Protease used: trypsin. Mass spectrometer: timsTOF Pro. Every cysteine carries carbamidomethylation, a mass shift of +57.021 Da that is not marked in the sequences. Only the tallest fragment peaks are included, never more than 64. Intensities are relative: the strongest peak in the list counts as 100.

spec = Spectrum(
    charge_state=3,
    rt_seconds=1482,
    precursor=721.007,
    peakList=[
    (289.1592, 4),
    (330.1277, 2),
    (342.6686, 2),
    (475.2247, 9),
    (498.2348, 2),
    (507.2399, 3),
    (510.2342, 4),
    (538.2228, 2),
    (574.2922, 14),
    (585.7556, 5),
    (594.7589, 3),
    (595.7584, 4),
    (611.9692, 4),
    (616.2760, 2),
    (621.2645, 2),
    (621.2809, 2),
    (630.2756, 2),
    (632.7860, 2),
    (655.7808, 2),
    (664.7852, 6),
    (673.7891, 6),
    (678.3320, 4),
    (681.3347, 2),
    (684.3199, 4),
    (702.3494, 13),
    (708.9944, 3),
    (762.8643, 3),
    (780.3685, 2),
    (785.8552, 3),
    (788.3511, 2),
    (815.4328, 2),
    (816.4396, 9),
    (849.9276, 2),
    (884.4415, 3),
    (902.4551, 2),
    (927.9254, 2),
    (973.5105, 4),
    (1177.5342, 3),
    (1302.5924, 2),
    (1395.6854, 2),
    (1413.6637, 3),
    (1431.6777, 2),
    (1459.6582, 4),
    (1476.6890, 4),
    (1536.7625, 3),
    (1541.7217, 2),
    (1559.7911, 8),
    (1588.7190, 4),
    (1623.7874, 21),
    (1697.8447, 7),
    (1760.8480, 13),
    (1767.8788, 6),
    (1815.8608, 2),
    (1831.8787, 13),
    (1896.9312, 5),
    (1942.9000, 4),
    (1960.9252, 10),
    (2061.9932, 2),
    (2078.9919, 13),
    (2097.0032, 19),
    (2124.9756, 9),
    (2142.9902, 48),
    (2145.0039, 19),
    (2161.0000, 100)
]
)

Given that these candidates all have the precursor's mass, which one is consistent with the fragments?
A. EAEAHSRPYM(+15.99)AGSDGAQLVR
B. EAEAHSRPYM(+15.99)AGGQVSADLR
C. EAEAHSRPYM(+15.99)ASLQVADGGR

C, i.e. EAEAHSRPYM(+15.99)ASLQVADGGR.

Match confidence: 99%
Peaks accounted for:
y3 289.1592
b3 330.1277
y5 475.2247
b5 538.2228
y6 574.2922
b10-18^2 585.7556
b10^2 594.7589
b11-18^2 621.2645
b11^2 630.2756
b12-18^2 664.7852
b12^2 673.7891
y7 702.3494
b14-17^2 785.8552
y8 815.4328
b17-18^2 927.9254
y10 973.5105
b13 1459.6582
y14 1536.7625
y15-64 1559.7911
y15 1623.7874
y16 1760.8480
y17-64 1767.8788
y17 1831.8787
y18-64 1896.9312
y18-18 1942.9000
y18 1960.9252
precursor 2161.0000